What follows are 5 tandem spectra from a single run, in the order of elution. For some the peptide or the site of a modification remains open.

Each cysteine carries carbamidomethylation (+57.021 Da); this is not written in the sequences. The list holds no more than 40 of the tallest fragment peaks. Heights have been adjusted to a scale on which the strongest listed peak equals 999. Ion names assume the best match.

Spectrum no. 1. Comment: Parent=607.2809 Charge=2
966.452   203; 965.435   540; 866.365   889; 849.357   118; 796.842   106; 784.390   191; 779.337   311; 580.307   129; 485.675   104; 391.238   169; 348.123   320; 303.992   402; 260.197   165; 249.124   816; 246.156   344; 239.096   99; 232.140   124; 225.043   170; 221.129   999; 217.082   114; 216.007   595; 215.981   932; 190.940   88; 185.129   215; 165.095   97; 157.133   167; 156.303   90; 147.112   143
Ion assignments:
y1	147.112
a2	221.129
b2	249.124
y8	779.337
y9	866.365
y10	965.435
Sequence: TFVSGACDASAK
Estimated confidence: 85%
Runners-up: none
Molecular formula: C50H80N14O19S
Precursor mass error: +2.3 ppm
Precursor neutral mass: 1212.547 Da

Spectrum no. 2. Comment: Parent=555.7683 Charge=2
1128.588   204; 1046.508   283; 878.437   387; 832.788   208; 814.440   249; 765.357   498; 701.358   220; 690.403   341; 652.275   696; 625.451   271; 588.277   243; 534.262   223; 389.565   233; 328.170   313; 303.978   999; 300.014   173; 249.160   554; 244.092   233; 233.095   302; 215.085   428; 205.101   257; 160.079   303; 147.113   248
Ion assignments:
a2	205.101
b2-H2O	215.085
b2	233.095
b3-H2O	328.170
y5-CH4SO	588.277
y5	652.275
y6-CH4SO	701.358
y6	765.357
y7-CH4SO	814.440
y7	878.437
Sequence: MTLLNTM(+15.99)DR
Estimated confidence: 90%
Runners-up: none
Molecular formula: C44H79N13O16S2
Precursor mass error: +1.0 ppm
Precursor neutral mass: 1109.522 Da

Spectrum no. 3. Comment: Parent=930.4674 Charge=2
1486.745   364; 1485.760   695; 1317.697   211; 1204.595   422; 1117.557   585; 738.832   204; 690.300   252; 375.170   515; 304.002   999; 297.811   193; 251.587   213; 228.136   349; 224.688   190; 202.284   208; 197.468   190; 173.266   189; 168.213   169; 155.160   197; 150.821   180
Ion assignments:
b2	228.136
b3	375.170
y10	1117.557
y11	1204.595
y12	1317.697
y14	1485.760
Sequence: VQM(+15.99)PALSPTMEEGNIVK
Estimated confidence: 90%
Runners-up: none
Molecular formula: C79H134N20O27S2
Precursor mass error: +1.8 ppm
Precursor neutral mass: 1858.920 Da

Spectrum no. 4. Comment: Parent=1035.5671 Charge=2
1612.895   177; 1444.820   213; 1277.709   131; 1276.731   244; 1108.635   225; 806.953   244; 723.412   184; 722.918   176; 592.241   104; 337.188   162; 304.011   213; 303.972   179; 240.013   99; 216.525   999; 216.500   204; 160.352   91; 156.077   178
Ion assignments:
APAP internal	337.188
y16^2	722.918
y18^2	806.953
y12	1108.635
y14	1276.731
y16	1444.820
y18	1612.895
Sequence: SDIAAPAPAPAPAPTPAVAIGSK
Estimated confidence: 60%
Runners-up: none
Precursor neutral mass: 2069.120 Da

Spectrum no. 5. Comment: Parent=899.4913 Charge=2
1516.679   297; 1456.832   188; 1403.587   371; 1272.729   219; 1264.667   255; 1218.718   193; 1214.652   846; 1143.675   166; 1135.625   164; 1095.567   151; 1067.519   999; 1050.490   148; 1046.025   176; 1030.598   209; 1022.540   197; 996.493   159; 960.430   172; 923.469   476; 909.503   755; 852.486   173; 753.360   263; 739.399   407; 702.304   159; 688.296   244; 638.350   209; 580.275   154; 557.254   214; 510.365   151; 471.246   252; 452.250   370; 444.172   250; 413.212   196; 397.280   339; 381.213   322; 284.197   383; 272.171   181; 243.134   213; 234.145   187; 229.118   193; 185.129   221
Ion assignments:
b2	229.118
b4	471.246
y10	1214.652
Sequence: EVIELPLTNPELFQR
Estimated confidence: 35%
Runners-up: none
Precursor neutral mass: 1796.968 Da

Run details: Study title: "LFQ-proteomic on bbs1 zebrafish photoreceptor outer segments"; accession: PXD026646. In terms of species, the sample is from Danio rerio. Outer segments isolated from dissected retinae, sucrose gradient enrichment, iST kit digestion (trypsin), iRT spike-in; nanoLC C18 (M-Class) on Q Exactive HF-X, DDA top20 HCD, label-free quantification. Recorded for this sample: material: photoreceptor outer segments (retina); genotype: bbs1 knockout; time: adult, 5 months; extract: sucrose gradient enriched outer segments. The digesting enzyme was trypsin. Ion dissociation was performed by HCD.